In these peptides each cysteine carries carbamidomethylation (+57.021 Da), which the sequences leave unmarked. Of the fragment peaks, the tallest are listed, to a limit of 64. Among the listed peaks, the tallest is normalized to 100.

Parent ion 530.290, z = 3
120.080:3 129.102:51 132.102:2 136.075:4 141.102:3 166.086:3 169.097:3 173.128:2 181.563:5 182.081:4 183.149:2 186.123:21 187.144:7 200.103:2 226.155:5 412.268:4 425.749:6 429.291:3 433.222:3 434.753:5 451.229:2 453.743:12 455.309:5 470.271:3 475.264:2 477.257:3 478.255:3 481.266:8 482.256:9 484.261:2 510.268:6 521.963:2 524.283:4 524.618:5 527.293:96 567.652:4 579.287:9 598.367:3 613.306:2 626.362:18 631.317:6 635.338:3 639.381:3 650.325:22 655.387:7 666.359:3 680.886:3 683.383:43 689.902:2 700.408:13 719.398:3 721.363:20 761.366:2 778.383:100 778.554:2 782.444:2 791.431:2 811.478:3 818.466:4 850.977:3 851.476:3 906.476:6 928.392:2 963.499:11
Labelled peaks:
- y1, 166.086
- y3, 451.229
- y4, 579.287
- y5, 650.325
- y6, 721.363
- y7, 778.383
- y8, 906.476
- y8++, 453.743
- y9, 963.499
- y9++, 482.256
- y14+++, 478.255
- b4, 412.268
- b5, 527.293
- b6, 626.362
- b7, 683.383
- b8, 811.478
- b9++, 434.753
- b10++, 470.271
- y3-H2O, 433.222
- b5-NH3, 510.268
- b7-NH3, 666.359
- b9-NH3, 851.476
- b9-H2O++, 425.749
- a6, 598.367
- a7, 655.387
- precursor-H2O+++, 524.283
- precursor-NH3+++, 524.618
- internal GK, 186.123
- internal AQ, 200.103
- immonium F, 120.080
Match: RLAADVGKGAAQREF (almost certain, 99%)
Intensity explained: 72%
Bond coverage: 11 of 14
Protein match: ADP/ATP translocase 1 (SLC25A4, P12235)
Position in protein: 140-154
Observed mass: 1587.848 Da
Order not fixed by the main ion series: L2-A4, R13-E14

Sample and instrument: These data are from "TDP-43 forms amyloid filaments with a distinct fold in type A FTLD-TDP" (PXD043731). Origin (species): Homo sapiens. Proteins were cut into peptides with chymotrypsin. Note that the data were acquired on Orbitrap Eclipse with HCD fragmentation.